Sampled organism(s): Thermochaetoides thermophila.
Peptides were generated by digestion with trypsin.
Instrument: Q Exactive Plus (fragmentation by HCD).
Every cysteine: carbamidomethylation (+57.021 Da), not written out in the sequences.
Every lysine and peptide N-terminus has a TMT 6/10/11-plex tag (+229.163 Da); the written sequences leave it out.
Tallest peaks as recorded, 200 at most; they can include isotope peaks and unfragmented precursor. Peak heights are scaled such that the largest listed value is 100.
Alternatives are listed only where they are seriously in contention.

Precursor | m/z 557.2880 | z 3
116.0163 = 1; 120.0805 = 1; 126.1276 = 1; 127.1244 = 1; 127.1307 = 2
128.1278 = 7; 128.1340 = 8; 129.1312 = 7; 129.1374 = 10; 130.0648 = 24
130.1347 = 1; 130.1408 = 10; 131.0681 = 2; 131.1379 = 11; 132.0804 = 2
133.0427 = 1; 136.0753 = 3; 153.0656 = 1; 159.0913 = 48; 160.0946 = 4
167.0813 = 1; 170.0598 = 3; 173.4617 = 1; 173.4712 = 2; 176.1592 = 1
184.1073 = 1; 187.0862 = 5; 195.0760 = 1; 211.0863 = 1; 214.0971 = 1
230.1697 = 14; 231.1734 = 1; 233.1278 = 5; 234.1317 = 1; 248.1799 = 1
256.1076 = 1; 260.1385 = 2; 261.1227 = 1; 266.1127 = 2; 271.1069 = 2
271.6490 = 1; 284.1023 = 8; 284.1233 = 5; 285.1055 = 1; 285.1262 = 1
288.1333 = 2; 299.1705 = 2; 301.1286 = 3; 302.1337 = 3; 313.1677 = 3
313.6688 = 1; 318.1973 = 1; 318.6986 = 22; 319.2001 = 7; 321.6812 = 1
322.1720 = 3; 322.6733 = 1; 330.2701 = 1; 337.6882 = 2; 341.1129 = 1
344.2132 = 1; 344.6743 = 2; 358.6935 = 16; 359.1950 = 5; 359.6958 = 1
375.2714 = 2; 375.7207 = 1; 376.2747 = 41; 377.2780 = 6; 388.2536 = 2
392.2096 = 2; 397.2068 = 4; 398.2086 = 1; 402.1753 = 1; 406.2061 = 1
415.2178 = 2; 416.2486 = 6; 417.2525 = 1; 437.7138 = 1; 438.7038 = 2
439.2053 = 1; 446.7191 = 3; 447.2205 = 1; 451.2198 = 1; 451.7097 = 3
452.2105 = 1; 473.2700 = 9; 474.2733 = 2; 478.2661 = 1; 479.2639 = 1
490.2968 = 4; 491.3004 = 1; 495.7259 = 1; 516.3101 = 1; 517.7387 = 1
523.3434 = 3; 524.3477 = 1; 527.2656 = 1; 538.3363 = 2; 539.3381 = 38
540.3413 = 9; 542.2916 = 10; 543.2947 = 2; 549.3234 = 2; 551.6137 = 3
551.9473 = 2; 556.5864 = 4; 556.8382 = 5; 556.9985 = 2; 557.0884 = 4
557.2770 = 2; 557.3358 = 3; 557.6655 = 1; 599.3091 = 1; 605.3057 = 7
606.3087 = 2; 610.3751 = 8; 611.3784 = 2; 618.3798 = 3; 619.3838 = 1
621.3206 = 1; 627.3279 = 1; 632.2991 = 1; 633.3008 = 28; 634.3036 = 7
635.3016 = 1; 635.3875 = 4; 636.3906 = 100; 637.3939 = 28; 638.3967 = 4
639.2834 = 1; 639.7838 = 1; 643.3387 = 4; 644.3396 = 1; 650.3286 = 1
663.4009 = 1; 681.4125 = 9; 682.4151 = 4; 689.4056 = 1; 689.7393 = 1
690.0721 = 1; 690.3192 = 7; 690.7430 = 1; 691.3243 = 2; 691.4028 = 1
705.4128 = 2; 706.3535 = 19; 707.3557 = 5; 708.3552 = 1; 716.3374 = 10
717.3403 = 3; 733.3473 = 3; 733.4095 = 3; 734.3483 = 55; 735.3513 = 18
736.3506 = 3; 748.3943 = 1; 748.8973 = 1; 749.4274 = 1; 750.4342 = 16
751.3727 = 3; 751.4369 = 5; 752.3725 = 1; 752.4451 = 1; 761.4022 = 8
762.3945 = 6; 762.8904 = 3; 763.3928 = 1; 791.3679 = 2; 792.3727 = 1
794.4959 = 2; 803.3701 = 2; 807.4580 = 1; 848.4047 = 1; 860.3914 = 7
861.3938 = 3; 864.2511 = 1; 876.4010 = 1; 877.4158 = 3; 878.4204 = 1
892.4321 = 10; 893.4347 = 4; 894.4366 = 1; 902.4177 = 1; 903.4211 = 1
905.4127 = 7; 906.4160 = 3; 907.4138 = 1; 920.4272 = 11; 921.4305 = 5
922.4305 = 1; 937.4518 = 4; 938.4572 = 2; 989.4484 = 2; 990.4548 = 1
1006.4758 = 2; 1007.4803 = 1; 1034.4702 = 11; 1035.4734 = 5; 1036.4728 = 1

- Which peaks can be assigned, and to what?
  reporter ion 126.1276 | reporter ion 127.1244 | reporter ion 127.1307 | reporter ion 128.1278 | reporter ion 128.1340 | reporter ion 129.1312 | reporter ion 129.1374 | reporter ion 130.1347 | reporter ion 130.1408 | reporter ion 131.1379 | Imm-C(cam) 133.0427 | Imm-Y 136.0753 | Imm-W 159.0913 | Imm-W 13C 160.0946 | whole tag 230.1697 | whole tag 13C 231.1734 | int. PY-CO 233.1278 | int. PY-CO 13C 234.1317 | int. TW-CO 260.1385 | int. PY 261.1227 | int. TW 288.1333 | int. WN 301.1286 | y3++ 318.6986 | y3++ 13C 319.2001 | y4++ 375.7207 | y1 376.2747 | y1 13C 377.2780 | a1 388.2536 | int. TWN 402.1753 | b1 416.2486 | b1 13C 417.2525 | b2 473.2700 | b2 13C 474.2733 | y2 539.3381 | y2 13C 540.3413 | precursor-NH3+++ 551.6137 | precursor-NH3+++ 13C 551.9473 | a3 605.3057 | a3 13C 606.3087 | y3-H2O 618.3798 | y3-H2O 13C 619.3838 | b3 633.3008 | b3 13C 634.3036 | b3 13C2 635.3016 | y3 636.3906 | y3 13C 637.3939 | y3 13C2 638.3967 | a4 706.3535 | a4 13C 707.3557 | a4 13C2 708.3552 | b4-H2O 716.3374 | b4-H2O 13C 717.3403 | y4-NH3 733.4095 | b4 734.3483 | b4 13C 735.3513 | b4 13C2 736.3506 | y4 750.4342 | y4 13C 751.4369 | y4 13C2 752.4451 | a5 892.4321 | a5 13C 893.4347 | a5 13C2 894.4366 | b5-H2O 902.4177 | b5-H2O 13C 903.4211 | b5 920.4272 | b5 13C 921.4305 | b5 13C2 922.4305 | a6 1006.4758 | a6 13C 1007.4803 | b6 1034.4702 | b6 13C 1035.4734 | b6 13C2 1036.4728

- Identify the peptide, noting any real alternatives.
  WGCTWNPYK
Match confidence: 99%

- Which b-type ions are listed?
  b1, b2, b3, b4, b5 and b6.

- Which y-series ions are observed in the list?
  y1, y2, y3 and y4.